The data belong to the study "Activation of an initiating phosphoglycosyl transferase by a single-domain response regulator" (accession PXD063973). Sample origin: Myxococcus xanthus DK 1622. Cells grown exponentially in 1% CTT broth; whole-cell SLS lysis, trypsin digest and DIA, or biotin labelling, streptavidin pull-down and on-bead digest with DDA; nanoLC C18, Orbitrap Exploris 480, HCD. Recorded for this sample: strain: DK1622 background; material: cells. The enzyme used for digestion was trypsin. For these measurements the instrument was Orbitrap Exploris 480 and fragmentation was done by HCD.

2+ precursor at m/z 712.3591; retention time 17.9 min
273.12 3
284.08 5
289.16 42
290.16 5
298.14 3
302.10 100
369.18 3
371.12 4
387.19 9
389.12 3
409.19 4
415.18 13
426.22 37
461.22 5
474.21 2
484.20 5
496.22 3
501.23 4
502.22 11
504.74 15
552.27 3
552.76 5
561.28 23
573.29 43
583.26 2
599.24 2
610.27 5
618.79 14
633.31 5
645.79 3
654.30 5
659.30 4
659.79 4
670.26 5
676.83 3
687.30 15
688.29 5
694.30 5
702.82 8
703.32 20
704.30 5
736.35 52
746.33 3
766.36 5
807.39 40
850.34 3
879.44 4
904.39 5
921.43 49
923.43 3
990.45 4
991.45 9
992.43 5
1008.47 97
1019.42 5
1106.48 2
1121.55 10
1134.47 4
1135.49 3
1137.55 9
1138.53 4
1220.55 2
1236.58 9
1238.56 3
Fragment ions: y6+ 766.36, y7+ 879.44, y10++ 633.31, y11++ 676.83, y8-NH3+ 991.45
Interpretation: ASKEELEDLYAR
Estimated probability: 0.90
Could also be: none found
Modifications: none | Calculated monoisotopic mass: 1422.6991 Da | Precursor error: +3.2 ppm | Explained intensity: 3% | Bonds covered: 4 of 11 | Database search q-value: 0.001 | From protein: Probable ATP-binding protein YbiT (MXAN_3339, Q1D735) | Location: 630-641 | Species: Myxococcus xanthus | Order not shown by the fragments: K3-E5, E7-R12